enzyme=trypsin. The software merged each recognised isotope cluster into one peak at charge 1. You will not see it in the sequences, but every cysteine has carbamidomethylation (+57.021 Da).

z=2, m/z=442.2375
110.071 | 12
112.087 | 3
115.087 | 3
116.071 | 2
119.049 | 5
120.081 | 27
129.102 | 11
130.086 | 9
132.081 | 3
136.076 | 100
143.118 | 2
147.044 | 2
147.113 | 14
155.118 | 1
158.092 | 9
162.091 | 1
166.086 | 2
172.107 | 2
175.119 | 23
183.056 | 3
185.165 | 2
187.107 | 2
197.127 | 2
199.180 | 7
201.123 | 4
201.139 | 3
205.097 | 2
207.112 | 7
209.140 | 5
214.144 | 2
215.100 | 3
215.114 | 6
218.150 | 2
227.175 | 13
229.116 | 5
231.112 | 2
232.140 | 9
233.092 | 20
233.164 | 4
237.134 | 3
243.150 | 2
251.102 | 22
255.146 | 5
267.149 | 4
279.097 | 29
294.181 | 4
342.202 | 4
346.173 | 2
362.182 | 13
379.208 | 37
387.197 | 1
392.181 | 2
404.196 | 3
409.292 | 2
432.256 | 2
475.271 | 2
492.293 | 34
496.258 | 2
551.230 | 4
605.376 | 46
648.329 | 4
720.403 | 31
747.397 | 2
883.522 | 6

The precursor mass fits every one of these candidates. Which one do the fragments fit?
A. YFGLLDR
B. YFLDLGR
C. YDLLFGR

Answer: C
The b and y ions that match come to 2 for A, 3 for B and 8 for C.

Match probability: 0.99
Interpreted peaks: imm(R-NH3) (112.09) | imm(F) (120.08) | imm(Y) (136.08) | y1-NH3 (158.09) | y1 (175.12) | internal LL-CO (199.18) | internal DL-CO (201.12) | internal FG (205.10) | y2-NH3 (215.11) | internal LL (227.18) | internal DL (229.12) | y2 (232.14) | a2 (251.10) | b2 (279.10) | internal DLL (342.20) | y3-NH3 (362.18) | y3 (379.21) | b3 (392.18) | y4-NH3 (475.27) | y4 (492.29) | y5 (605.38) | y6 (720.40)